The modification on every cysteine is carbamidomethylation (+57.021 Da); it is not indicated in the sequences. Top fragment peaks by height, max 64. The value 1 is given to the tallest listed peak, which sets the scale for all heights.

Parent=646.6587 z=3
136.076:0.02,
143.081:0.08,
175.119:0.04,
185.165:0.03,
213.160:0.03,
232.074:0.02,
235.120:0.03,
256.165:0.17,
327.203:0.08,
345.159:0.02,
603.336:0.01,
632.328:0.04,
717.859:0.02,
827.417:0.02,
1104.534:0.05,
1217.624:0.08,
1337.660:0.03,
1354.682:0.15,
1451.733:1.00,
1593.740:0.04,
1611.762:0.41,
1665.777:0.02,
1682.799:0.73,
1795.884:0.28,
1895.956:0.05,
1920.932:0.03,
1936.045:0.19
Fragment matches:
| m/z | ion |
|---|---|
| 143.081 | b_1 |
| 175.119 | y_1 |
| 232.074 | internal-AC |
| 235.120 | internal-PH |
| 256.165 | b_2 |
| 327.203 | b_3 |
| 345.159 | internal-IAC |
| 717.859 | y_13-NH3++ |
| 1104.534 | y_10 |
| 1217.624 | y_11 |
| 1337.660 | y_12-NH3 |
| 1354.682 | y_12 |
| 1451.733 | y_13 |
| 1593.740 | y_14-H2O |
| 1611.762 | y_14 |
| 1665.777 | y_15-NH3 |
| 1682.799 | y_15 |
| 1795.884 | y_16 |
Call: (+43.01)-VIACPHLGASTEEAQRR
Match probability: 85%
Other candidates: none of these (prob. 15%)
Calculated monoisotopic mass: 1936.9537 Da
Precursor mass error: +0.3 ppm
Backbone bonds with an ion: 8 of 16
Protein's organism: Nematostella vectensis
Observed mass: 1936.954 Da
Order taken from the database: G8-R16

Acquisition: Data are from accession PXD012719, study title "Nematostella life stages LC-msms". The sample was sourced from Nematostella vectensis. The peptides result from digestion with trypsin. Measurements were performed with Q Exactive as the instrument. These are deconvoluted peaks, so an ion of higher charge, the precursor included, can appear at its 1+ m/z.